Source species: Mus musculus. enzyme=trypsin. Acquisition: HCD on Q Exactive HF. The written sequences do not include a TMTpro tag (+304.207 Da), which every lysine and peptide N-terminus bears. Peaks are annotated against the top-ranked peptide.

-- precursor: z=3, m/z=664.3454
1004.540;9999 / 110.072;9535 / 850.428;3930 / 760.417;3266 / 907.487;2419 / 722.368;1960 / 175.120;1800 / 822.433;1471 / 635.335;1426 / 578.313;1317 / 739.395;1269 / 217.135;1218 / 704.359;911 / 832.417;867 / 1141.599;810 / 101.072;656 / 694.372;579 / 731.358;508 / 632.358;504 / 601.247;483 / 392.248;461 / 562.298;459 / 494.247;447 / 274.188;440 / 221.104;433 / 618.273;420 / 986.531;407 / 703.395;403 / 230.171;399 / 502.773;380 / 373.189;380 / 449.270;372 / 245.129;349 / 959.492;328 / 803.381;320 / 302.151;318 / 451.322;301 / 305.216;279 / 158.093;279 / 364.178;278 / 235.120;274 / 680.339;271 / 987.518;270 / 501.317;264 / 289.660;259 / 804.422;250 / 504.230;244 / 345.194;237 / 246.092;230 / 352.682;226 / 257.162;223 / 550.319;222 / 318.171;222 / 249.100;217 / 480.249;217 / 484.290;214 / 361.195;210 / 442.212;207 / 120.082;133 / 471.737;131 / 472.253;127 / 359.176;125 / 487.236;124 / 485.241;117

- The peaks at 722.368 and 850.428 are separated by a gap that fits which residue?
  Gap: 128.060 | Match: glutamine (Q) | Residue mass: 128.059

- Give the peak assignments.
  175.120 y1, 274.188 y2, 501.317 y4, 632.358 y5, 703.395 y6, 760.417 y7, 907.487 y8, 1004.540 y9, 502.773 y9^2+, 1141.599 y10, 392.248 b1, 449.270 b2, 578.313 b3, 635.335 b4, 722.368 b5, 850.428 b6, 494.247 b7^2+, 680.339 b11^2+, 158.093 y1-NH3, 257.162 y2-NH3, 484.290 y4-NH3, 987.518 y9-NH3, 704.359 b5-H2O, 832.417 b6-H2O, 485.241 b7-H2O^2+, 550.319 a3, 694.372 a5, 822.433 a6, 217.135 int PF-CO, 235.120 int HP, 245.129 int PF, 246.092 int MN, 302.151 int PFG, 359.176 int MNI, 373.189 int PFGA, 504.230 int PFGAM, 618.273 int PFGAMN, 101.072 imm(Q), 110.072 imm(H), 120.082 imm(F), 305.216 intact tag

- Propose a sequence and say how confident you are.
  SGEGSQHPFGAMNIVR (confident, 99%)

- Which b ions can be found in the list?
  b1, b2, b3, b4, b5, b6, b7 and b11.

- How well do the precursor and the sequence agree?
  Against the calculated m/z of 664.3411, the error is +6.4 ppm.

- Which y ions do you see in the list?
  y1, y2, y4, y5, y6, y7, y8, y9 and y10.